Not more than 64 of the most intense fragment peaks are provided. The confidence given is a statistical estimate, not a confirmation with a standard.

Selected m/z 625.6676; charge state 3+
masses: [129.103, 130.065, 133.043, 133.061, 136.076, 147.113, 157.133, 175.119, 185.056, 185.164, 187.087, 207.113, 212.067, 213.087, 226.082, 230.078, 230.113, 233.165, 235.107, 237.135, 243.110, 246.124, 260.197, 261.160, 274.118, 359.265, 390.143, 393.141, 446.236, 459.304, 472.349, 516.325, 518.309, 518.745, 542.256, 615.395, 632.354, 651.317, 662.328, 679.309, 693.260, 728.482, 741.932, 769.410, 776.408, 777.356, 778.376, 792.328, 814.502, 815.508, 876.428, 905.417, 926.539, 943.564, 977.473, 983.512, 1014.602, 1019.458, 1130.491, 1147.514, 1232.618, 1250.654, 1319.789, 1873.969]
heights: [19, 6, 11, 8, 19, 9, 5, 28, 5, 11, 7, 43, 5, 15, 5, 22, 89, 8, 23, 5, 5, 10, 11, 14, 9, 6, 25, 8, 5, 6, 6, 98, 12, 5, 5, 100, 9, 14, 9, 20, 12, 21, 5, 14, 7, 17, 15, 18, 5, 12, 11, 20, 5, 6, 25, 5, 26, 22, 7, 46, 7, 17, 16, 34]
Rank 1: DNYYHVINQLVGGVKR (confident)
Modified residues: none; Calculated monoisotopic mass: 1873.9799 Da; Mass error: +0.6 ppm; Matched intensity: 44%; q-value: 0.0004; Protein: Creatinase (NEMVEDRAFT_v1g166808, A7S5W0); Measured neutral mass: 1873.981 Da; Order not shown by the fragments: D1-N2, G13-K15
Fragment annotation: 136.076 Y immonium; 175.119 y1; 212.067 b2-H2O; 230.078 b2; 237.135 int HV; 243.110 int NQ; 393.141 b3; 459.304 y4; 516.325 y5; 615.395 y6; 693.260 b5; 728.482 y7; 741.932 y13++; 778.376 b14-NH3++; 792.328 b6; 905.417 b7; 1019.458 b8; 1130.491 b9-NH3; 1147.514 b9; 1319.789 y12

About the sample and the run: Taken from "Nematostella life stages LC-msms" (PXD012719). Taxonomy: Nematostella vectensis. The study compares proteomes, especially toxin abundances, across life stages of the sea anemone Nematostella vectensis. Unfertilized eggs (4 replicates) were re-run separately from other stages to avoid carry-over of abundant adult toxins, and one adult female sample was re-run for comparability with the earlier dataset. Protein cleavage by trypsin. Acquisition instrument: Q Exactive. Peaks come from MaxQuant's processed lists, in which most multiply charged fragments are given as 1+.